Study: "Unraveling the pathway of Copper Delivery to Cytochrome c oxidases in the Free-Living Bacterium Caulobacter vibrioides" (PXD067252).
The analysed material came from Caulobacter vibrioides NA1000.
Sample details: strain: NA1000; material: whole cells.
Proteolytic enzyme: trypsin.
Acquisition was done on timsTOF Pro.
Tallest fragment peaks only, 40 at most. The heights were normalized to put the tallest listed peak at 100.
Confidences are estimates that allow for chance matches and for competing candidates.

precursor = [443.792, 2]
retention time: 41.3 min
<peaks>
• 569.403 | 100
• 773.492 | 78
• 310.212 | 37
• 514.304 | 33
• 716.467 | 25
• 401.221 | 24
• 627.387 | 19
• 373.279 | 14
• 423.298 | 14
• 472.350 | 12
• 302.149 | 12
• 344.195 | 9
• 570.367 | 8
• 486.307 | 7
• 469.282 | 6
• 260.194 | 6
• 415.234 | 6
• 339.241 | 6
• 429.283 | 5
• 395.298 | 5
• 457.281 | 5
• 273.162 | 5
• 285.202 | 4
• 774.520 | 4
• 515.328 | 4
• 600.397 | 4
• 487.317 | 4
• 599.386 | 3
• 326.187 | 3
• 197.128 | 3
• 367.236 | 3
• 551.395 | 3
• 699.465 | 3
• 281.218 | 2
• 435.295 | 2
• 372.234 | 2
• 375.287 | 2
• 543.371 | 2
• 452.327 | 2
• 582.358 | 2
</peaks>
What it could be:
  IGFPVLIK (prob. 90%)
  IGFPVILK (prob. 10%)
Mods: none
Elemental formula: C45H75N9O9
Monoisotopic mass: 885.5688 Da
Matched intensity: 84%
Cleavages seen: 6 of 7
Residues whose order the peaks leave open: I7-K8
Assigned peaks for the leading candidate:
- 197.128: int PV
- 260.194: y2
- 285.202: y5++
- 302.149: int GFP
- 310.212: int PVL
- 344.195: int FPV
- 373.279: y3
- 401.221: int GFPV
- 415.234: b4
- 423.298: int PVLI
- 457.281: int FPVL
- 472.350: y4
- 486.307: a5
- 514.304: b5
- 569.403: y5
- 627.387: b6
- 716.467: y6
- 773.492: y7